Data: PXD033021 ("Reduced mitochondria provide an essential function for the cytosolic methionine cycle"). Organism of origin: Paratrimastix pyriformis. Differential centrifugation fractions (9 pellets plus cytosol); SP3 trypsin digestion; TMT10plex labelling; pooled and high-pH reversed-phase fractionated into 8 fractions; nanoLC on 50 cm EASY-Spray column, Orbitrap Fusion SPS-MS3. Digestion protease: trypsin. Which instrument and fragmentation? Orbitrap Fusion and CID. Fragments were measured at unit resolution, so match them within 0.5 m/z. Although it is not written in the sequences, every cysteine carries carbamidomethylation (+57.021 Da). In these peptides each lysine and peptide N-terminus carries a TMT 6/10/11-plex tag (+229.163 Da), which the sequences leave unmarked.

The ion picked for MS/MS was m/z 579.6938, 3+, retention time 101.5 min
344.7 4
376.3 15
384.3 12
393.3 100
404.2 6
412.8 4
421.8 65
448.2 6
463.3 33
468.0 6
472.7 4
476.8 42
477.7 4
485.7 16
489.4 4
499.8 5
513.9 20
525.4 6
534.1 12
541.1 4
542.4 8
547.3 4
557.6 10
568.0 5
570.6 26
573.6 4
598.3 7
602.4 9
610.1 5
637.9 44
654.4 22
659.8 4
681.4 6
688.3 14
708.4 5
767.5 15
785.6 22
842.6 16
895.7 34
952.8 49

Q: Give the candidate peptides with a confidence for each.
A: {"TPLIIQGPPGASK": 0.99}

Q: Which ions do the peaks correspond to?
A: 344.7 [y5++], 376.3 [y1+], 384.3 [y6-H2O++ or b5++], 393.3 [y6++], 412.8 [y7-H2O++], 421.8 [y7++], 448.2 [b6++], 463.3 [y2+], 468.0 [b7-H2O++], 476.8 [b7++], 485.7 [y8++], 525.4 [b8++], 534.1 [y3+ or y9-NH3++], 542.4 [y9++], 602.4 [b10++], 637.9 [b11++], 654.4 [b4+], 681.4 [b12++], 688.3 [y5+], 767.5 [b5+], 785.6 [y6+], 842.6 [y7+], 895.7 [b6+], 952.8 [b7+]

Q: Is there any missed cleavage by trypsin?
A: There are none.

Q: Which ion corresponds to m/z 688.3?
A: m/z 688.3 is identified as y5+, representing the last 5 residues (PGASK), charge 1+.